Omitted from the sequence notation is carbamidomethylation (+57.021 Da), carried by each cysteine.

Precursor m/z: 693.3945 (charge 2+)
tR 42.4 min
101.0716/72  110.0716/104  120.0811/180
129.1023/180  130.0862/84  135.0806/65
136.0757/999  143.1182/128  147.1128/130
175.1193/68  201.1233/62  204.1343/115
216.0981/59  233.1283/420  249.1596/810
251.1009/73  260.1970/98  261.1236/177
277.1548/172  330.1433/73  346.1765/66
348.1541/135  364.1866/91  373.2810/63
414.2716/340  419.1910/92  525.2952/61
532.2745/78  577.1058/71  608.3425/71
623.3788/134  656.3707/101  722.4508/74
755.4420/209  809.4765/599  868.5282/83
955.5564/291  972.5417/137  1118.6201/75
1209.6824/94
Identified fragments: 136.0757 = imm(Y), 414.2716 = y4, 955.5564 = y9, 755.4420 = y7, 129.1023 = y1-H2O, 348.1541 = internal-PYS, 147.1128 = y1, 143.1182 = a2, 204.1343 = y2, 656.3707 = y6, 364.1866 = internal-YSI, 130.0862 = y1-NH3, 868.5282 = y8, 1118.6201 = y10, 330.1433 = internal-PYS-H2O, 101.0716 = imm(Q), 608.3425 = y11^2+, 346.1765 = internal-YSI-H2O
Peptide call: GLPYSIVNQPLGK (0.99)
Formula: C64H104N16O18; Monoisotopic mass: 1384.7715 Da; Matched intensity: 47%; Neutral mass: 1384.774 Da

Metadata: The sample was digested using trypsin. Acquisition: HCD on Q Exactive HF.